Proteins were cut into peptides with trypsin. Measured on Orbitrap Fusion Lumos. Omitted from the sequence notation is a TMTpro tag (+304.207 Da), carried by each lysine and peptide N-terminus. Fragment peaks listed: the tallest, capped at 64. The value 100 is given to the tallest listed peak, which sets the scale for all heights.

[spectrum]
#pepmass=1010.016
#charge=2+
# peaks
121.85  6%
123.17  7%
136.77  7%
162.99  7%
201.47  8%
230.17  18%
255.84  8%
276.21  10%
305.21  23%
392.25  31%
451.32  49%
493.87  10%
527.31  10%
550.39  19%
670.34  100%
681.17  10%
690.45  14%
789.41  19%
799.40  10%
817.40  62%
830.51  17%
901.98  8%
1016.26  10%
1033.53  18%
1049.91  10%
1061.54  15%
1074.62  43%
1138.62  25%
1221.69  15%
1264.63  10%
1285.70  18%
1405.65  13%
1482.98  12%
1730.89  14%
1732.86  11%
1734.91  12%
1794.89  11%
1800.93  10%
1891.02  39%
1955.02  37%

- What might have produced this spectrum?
  SYDFPFGM[Oxidation]GM[Oxidation]VK
Probability correct: 99%
Other candidates: none

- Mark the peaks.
  305.21 cleaved tag; 392.25 b1; 451.32 y1; 527.31 a2; 550.39 y2; 670.34 b3; 690.45 y4-64; 789.41 a4; 799.40 b4-18; 817.40 b4; 1138.62 y8-64; 1285.70 y9-64; 1405.65 b10-64

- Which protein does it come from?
  Solute carrier family 23 member 1 (Slc23a1, Q9Z2J0), residues 550 to 561.

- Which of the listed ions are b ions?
  b1, b3 and b4.